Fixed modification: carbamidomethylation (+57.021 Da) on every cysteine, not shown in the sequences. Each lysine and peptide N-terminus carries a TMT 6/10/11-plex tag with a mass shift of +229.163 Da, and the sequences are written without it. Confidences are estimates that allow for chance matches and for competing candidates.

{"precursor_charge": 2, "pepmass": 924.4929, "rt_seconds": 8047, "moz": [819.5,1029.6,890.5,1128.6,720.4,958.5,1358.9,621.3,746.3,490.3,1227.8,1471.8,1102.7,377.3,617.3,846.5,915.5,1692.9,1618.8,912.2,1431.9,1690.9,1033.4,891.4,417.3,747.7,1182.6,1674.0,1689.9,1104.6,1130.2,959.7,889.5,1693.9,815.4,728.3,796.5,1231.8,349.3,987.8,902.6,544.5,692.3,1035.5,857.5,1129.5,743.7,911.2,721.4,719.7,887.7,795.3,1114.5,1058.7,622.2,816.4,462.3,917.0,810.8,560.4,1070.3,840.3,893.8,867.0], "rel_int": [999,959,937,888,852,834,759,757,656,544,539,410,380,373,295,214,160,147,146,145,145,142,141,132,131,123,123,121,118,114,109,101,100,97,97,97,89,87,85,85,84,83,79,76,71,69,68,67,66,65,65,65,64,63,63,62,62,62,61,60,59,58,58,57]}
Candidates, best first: {"FIMVVAPDEAELER": "99%"}
Modifications: only the fixed ones
Elemental formula: C80[13C]4H135N18[15N]O25S
Theoretical neutral mass: 1846.9702 Da
Precursor mass error: +0.6 ppm
Matched intensity: 77%
Organism: Paratrimastix pyriformis
Residues whose order the peaks leave open: A10-E11, L12-E13
Ions assigned: a1 = 349.3; b1 = 377.3; y3 = 417.3; a2 = 462.3; b2 = 490.3; y5 = 617.3; b3 = 621.3; b3 isotope = 622.2; a4 = 692.3; b4 = 720.4; b4 isotope = 721.4; y6 = 746.3; b5 = 819.5; b6 = 890.5; b6 isotope = 891.4; precursor-H2O++ = 915.5; y8 = 958.5; b7 = 987.8; y9 = 1029.6; b8 = 1102.7; y10 = 1128.6; y10 isotope = 1129.5; y11 = 1227.8; b9 = 1231.8; y12 = 1358.9; b11 = 1431.9; y13 = 1471.8; b13 = 1674.0

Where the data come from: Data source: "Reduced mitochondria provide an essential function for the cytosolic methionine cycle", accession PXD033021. Derived from Paratrimastix pyriformis. Experimental condition: material: cells; tmt channels: differential centrifugation subcellular fractions (LOPIT). Protease for the digest: trypsin. Acquired on Orbitrap Fusion with CID. Fragments were measured at unit resolution, so match them within 0.5 m/z.